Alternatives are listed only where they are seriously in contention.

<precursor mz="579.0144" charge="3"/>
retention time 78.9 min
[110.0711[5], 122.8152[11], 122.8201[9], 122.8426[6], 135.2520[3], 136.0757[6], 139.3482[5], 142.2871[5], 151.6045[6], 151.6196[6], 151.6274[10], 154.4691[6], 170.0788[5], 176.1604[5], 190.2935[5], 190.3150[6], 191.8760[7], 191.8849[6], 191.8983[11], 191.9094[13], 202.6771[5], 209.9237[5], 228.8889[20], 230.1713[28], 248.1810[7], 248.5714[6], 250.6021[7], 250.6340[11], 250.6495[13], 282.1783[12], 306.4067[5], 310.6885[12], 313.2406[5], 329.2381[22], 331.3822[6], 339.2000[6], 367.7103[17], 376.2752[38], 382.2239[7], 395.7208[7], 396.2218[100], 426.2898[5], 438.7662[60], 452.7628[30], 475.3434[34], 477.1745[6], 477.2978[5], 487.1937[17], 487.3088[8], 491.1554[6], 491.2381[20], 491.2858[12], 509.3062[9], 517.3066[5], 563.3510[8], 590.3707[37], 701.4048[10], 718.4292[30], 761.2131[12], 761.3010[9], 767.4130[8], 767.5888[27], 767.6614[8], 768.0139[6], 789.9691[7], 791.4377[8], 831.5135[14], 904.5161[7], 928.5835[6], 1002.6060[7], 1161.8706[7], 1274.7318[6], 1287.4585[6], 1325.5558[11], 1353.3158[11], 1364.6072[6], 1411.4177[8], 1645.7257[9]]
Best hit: (tmt)-VPHGGGGIIQDVK(tmt)
Estimated confidence: 99%
Mods: a TMT 6/10/11-plex tag on the N-terminus and a TMT 6/10/11-plex tag on K13
Molecular formula: C72[13C]8H133N19[15N]2O21
Backbone bonds with an ion: 12 of 12
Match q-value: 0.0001
Protein: DNA-directed RNA polymerase subunit beta (rpoB, A0AAQ2MYH5)
Protein positions: 876-888
Neutral mass: 1734.021 Da
Residues whose order the peaks leave open: none
Peak annotations:
376.2752  y1 +K(tmt)
475.3434  y2 +V
590.3707  y3 +D
718.4292  y4 +Q
831.5135  y5 +I
329.2381  b1 +(tmt)-V
426.2898  b2 +P
563.3510  b3 +H
282.1783  b3(2+)
310.6885  b4(2+) +G
339.2000  b5(2+) +G
367.7103  b6(2+) +G
791.4377  b7 +G
396.2218  b7(2+)
904.5161  b8 +I
452.7628  b8(2+)
509.3062  b9(2+) +I
701.4048  y4-NH3
110.0711  imm. H
230.1713  whole tag

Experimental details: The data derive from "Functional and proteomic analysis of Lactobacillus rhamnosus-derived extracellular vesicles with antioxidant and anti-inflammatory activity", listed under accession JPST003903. Derived from Lacticaseibacillus rhamnosus. Experimental condition: strain: BS-Pro-8 (KCTC 15876BP); material: bacterial vesicles (extracellular vesicles and cell-derived vesicles, pooled); method: TMT 6-plex, nano-LC C18, Orbitrap Exploris 480; tmt channels: extracellular vesicles and cell-derived vesicles. Cleavage enzyme: trypsin. The peptide ions were fragmented by HCD.